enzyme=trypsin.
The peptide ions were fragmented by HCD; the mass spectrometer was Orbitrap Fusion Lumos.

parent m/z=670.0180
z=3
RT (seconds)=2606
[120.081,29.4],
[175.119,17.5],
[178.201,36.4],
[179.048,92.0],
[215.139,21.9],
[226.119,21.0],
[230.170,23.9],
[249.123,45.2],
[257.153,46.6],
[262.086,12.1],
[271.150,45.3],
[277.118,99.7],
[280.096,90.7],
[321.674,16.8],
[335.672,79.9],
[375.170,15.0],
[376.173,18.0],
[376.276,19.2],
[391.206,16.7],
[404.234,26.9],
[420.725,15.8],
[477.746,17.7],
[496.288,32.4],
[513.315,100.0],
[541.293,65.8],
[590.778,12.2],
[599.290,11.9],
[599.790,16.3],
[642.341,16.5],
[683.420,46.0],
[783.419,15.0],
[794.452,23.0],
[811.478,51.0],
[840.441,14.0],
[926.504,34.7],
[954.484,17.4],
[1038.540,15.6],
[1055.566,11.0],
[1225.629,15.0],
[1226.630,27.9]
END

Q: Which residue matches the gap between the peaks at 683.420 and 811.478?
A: The gap comes to 128.058. The residue that fits is glutamine (Q), residue mass 128.059.

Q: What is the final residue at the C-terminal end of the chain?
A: That is arginine (R).

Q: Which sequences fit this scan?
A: [TMT6plex]-SSHELGNQDQGIPQLR (99%)

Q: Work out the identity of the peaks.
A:
y1 175.119
y4 513.315
y6 683.420
y7 811.478
y8 926.504
y11 1225.629
b2 404.234
b3 541.293
b3^2 271.150
b4^2 335.672
b5 783.419
b6 840.441
b6^2 420.725
b7 954.484
b7^2 477.746
b9^2 599.290
y4-NH3 496.288
y7-NH3 794.452
b9-NH3^2 590.778
int(PQ) 226.119
tag ion 230.170
b9^2+i 599.790

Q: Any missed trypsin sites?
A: Missed cleavages: none.

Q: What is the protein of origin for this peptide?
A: GTPase IMAP family member 4 (Gimap4, Q99JY3), residues 17 to 32.

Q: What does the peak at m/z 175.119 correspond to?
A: The signal at m/z 175.119 is annotated y1: the last residue (R), charge 1+.

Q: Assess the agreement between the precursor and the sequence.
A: Calc. m/z 670.0185, error -0.7 ppm.